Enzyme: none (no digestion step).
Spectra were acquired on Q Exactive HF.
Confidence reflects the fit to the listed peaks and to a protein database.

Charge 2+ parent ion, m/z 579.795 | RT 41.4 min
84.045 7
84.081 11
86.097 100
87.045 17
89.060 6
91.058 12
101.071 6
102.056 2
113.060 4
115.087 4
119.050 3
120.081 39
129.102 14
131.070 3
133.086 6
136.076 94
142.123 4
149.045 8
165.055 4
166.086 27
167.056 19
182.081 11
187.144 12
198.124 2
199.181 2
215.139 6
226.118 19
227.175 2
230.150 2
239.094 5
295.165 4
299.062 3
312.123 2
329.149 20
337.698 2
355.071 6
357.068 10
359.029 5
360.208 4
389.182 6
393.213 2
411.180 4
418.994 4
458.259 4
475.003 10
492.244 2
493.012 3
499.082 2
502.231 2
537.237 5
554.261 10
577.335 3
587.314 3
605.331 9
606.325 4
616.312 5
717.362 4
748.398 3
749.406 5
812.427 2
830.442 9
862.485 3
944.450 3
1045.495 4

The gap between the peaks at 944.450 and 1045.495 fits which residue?
They sit 101.045 apart, and that matches threonine (T) (residue mass 101.048).

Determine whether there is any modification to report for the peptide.
No reportable modification.

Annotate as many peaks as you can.
y1 166.086, y2 329.149, y4 554.261, y7 944.450, y8 1045.495, b2 215.139, b4 458.259, b5 605.331, b7 830.442, y4-NH3 537.237, b5-H2O 587.314, b7-H2O 812.427, a2 187.144, a5 577.335, int PQ-CO 198.124, int PQ 226.118, int TK 230.150, int PQY 389.182, int TKDF 492.244, imm Q-NH3 84.045, imm K-NH3 84.081, imm L/I 86.097, imm Q 101.071, imm F 120.081, imm Y 136.076, b5 iso1 606.325

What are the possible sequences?
ITKDFPQYF - 99%

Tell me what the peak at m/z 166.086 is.
Peak m/z 166.086 -> y1: the last residue (F), charge 1+.

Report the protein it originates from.
Ankyrin-3 (ANK3, Q12955), residues 1126 to 1134.

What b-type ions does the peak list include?
b2, b4, b5 and b7.

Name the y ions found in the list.
y1, y2, y4, y7 and y8.